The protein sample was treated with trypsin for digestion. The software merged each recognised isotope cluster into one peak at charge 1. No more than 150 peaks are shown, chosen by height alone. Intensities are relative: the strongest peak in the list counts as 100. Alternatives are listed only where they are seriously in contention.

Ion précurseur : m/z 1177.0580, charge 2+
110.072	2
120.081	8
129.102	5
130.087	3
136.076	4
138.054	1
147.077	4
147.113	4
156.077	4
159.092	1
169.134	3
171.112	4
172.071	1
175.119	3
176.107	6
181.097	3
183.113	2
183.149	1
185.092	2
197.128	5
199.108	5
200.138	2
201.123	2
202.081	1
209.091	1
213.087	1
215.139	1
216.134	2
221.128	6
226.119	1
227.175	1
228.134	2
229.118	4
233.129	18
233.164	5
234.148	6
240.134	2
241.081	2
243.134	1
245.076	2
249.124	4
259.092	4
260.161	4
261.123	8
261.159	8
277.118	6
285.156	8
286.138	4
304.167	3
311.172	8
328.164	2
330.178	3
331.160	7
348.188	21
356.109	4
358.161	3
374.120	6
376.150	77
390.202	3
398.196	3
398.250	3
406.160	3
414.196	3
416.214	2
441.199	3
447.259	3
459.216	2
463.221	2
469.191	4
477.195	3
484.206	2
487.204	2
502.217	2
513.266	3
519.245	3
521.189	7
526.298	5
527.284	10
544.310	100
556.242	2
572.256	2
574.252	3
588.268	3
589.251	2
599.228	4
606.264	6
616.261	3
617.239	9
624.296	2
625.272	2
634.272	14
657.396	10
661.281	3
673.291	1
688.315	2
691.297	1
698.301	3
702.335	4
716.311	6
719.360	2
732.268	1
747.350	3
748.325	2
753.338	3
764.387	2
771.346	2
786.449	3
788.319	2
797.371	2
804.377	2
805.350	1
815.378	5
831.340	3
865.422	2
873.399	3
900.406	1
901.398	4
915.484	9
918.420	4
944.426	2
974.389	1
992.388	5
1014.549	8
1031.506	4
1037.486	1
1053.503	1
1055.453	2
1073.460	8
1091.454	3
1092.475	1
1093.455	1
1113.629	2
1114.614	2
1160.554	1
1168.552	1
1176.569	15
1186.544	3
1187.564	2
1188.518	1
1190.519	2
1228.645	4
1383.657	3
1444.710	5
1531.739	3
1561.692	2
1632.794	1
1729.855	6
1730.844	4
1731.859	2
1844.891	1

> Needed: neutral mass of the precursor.
The neutral mass is 2352.101 Da, from (m/z − 1.00728) × 2.

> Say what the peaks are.
147.11 y1; 234.15 y2; 348.19 y3; 447.26 y4; 544.31 y5; 657.40 y6; 915.48 y8; 1014.55 y9; 1113.63 y10; 1228.65 y11; 1444.71 y13; 1531.74 y14; 1632.79 y15; 1729.86 y16; 865.42 y16^2; 1844.89 y17; 249.12 b2; 129.10 y1-18; 130.09 y1-17; 216.13 y2-18; 330.18 y3-18; 331.16 y3-17; 526.30 y5-18; 527.28 y5-17; 328.16 b3-18; 606.26 b5-18; 221.13 a2; 1168.55 precursor-17^2; 311.17 internal PVN; 358.16 internal VEE; 376.15 internal PYD; 502.22 internal PTSSE; 574.25 internal PYDPT; 617.24 internal PTSSED; 661.28 internal PYDPTS; 120.08 Imm-F; 136.08 Imm-Y; 1730.84 y16 13C; 1731.86 y16 13C2

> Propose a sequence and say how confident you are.
FTPYDPTSSEDVVEEIPVNSK, 99%

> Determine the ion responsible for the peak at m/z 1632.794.
The peak at m/z 1632.794 belongs to y15, i.e. the last 15 residues (TSSEDVVEEIPVNSK), charge 1+.